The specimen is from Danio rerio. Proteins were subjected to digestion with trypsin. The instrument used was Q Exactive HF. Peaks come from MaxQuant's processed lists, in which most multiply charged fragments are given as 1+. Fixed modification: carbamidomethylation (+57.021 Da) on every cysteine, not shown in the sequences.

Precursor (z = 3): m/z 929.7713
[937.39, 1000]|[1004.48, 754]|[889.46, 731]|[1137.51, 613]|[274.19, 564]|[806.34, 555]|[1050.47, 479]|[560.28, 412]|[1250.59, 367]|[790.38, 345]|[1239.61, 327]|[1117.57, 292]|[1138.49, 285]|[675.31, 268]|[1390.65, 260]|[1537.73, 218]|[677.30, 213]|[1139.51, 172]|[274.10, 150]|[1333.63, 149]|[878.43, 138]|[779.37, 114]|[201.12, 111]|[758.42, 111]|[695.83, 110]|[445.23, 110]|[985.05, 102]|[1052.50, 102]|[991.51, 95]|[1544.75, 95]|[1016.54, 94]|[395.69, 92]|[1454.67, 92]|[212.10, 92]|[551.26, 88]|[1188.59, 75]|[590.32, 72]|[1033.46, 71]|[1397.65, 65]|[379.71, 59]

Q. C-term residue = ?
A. Arginine, symbol R.

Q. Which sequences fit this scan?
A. RNDYQLVDISEGFLSLMMDNGDVR
How sure: 99%

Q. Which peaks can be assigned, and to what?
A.
y8	937.39
b8	1004.48
b7	889.46
y10	1137.51
y2	274.19
y7	806.34
y9	1050.47
y5	560.28
y11	1250.59
b6	790.38
b9	1117.57
y6	675.31
b12	1390.65
b13	1537.73
b5	677.30
internal SEG	274.10
b11	1333.63
internal IS	201.12
b12^2	695.83
b7^2	445.23
b17^2	991.51
b6^2	395.69
y13	1454.67
y9-NH3	1033.46
y12	1397.65

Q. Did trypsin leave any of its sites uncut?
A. The sequence shows 1: after R1.

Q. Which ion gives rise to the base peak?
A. That's y8 at m/z 937.39, in other words the last 8 residues (MMDNGDVR), charge 1+.